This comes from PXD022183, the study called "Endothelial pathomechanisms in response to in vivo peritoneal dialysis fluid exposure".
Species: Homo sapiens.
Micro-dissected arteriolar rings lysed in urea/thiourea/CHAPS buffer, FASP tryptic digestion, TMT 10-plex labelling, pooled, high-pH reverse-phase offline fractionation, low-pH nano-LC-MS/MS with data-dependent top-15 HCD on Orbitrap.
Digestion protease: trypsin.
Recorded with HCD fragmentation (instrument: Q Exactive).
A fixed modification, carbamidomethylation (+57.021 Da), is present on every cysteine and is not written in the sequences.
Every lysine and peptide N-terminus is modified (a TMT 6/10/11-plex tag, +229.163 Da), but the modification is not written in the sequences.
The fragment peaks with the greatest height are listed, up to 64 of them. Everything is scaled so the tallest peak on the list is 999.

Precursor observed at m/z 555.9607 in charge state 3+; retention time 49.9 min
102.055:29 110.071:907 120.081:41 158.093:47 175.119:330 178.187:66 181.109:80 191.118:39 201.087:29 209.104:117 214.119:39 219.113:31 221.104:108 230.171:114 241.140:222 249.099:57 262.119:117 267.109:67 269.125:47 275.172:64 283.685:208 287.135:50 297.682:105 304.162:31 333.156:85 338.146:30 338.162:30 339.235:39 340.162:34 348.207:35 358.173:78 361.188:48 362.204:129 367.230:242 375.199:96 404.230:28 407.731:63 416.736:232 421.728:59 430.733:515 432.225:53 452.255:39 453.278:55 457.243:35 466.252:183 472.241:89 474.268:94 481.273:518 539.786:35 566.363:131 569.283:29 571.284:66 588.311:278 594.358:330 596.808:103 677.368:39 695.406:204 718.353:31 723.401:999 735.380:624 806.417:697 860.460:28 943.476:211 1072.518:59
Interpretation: HNLEHAFNVAER
Confidence in the match: 99%
Modified residues: only the fixed ones; Molecular formula: C70[13C]4H113N22[15N]O21; Calculated mass: 1664.8586 Da; Precursor error: +1.0 ppm; Cleavages seen: 11 of 11; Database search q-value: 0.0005; Protein: Spectrin beta chain, erythrocytic (SPTB, P11277); Residues: 232-243; Measured neutral mass: 1664.860 Da; Order taken from the database: none
Peak annotations:
102.055 29 imm(E)
110.071 907 imm(H)
120.081 41 imm(F)
158.093 47 y1-NH3
175.119 330 y1
178.187 66 ?
181.109 80 int HA-CO
191.118 39 int AF-CO
201.087 29 int AE
209.104 117 int HA
214.119 39 int NV
219.113 31 int AF
221.104 108 ?
230.171 114 whole tag
241.140 222 b2++
249.099 57 int EH-H2O
262.119 117 int FN
267.109 67 int EH
269.125 47 ?
275.172 64 ?
283.685 208 ?
287.135 50 y2-NH3
297.682 105 b3++
304.162 31 y2
333.156 85 int AFN
338.146 30 int EHA
338.162 30 ?
339.235 39 a1
340.162 34 ?
348.207 35 ?
358.173 78 y3-NH3
361.188 48 int FNV
362.204 129 b4++
367.230 242 b1
375.199 96 y3
404.230 28 ?
407.731 63 ?
416.736 232 ?
421.728 59 b5-H2O++
430.733 515 b5++
432.225 53 int AFNV
452.255 39 ?
453.278 55 a2
457.243 35 y4-NH3
466.252 183 b6++
472.241 89 y8++
474.268 94 y4
481.273 518 b2
539.786 35 b7++
566.363 131 a3
569.283 29 ?
571.284 66 y5-NH3
588.311 278 y5
594.358 330 b3
596.808 103 b8++
677.368 39 ?
695.406 204 a4
718.353 31 y6-NH3
723.401 999 b4
735.380 624 y6
806.417 697 y7
860.460 28 b5
943.476 211 y8
1072.518 59 y9